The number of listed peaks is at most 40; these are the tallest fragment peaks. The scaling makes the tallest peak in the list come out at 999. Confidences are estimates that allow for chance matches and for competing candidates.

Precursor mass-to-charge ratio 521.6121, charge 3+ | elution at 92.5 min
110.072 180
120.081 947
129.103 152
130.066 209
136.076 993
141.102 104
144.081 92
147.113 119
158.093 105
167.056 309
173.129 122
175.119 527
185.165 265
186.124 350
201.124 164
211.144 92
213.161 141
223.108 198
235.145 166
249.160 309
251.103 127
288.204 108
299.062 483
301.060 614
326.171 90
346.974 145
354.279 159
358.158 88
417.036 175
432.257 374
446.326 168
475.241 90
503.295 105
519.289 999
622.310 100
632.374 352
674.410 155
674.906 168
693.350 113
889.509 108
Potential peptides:
1) YISYFSGLLSGSIR (confidence 90%)
PTMs: none | Formula: C73H111N17O21 | Precursor mass error: +0.3 ppm | Cleavages seen: 6 of 13 | Source protein: Tensin-2 (TNS2, Q63HR2) | Position in protein: 283-296 | Species: Homo sapiens | Neutral mass: 1561.814 Da | Stretches of unproven order: Y1-F5, S6-L8, G11-S12
Marked peaks:
- 175.119: y1
- 288.204: y2
- 432.257: y4
- 519.289: y5
- 632.374: y6
- 889.509: y9
- 158.093: y1-NH3
- 249.160: a2
- 173.129: int. IS-CO
- 201.124: int. IS
- 223.108: int. SY-CO
- 251.103: int. SY
- 120.081: F immonium
- 136.076: Y immonium

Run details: Material from Homo sapiens was analysed. Proteolysis: trypsin. Fragmented using HCD.